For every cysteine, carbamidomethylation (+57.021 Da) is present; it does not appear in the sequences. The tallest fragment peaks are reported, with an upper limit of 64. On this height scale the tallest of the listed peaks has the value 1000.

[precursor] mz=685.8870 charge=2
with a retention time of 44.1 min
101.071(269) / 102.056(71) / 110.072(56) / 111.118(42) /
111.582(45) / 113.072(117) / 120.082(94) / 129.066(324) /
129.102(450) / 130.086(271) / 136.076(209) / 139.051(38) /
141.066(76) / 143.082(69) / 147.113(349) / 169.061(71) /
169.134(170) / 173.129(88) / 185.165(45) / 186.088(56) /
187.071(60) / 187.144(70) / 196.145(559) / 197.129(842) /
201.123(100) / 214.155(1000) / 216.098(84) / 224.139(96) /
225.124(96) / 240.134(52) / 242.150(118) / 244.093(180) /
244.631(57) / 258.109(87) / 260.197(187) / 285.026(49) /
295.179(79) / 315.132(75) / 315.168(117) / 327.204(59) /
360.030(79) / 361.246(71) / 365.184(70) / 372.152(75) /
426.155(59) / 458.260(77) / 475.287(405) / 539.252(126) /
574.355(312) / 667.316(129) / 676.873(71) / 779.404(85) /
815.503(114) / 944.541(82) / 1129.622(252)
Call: QIANEQLVNTLK
ID confidence: high
Precursor mass error: +2.1 ppm | Intensity explained: 59% | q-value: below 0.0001 | Protein match: Nuclease SbcCD subunit C (sbcC, A0AAE6M7S3) | Position in protein: 778-789 | Order taken from the database: Q1-I2, A3-N4, Q6-L7
Peak identities: 147.11 [y1] | 260.20 [y2] | 361.25 [y3] | 475.29 [y4] | 574.36 [y5] | 815.50 [y7] | 944.54 [y8] | 1129.62 [y10] | 242.15 [b2] | 129.10 [y1-H2O] | 130.09 [y1-NH3] | 458.26 [y4-NH3] | 224.14 [b2-H2O] | 225.12 [b2-NH3] | 295.18 [b3-H2O] | 539.25 [b5-NH3] | 779.40 [b7-H2O] | 101.07 [a1] | 214.16 [a2] | 186.09 [internal AN] | 216.10 [internal NT] | 244.09 [internal NE] | 258.11 [internal EQ] | 315.13 [internal ANE] | 315.17 [internal VNT] | 327.20 [internal LVN] | 372.15 [internal NEQ] | 102.06 [immonium E]

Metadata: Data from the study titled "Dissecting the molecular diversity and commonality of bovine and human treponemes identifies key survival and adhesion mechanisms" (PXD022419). Sample conditions: material: cell pellet. Digestion was done with trypsin. The peptides were measured on Q Exactive.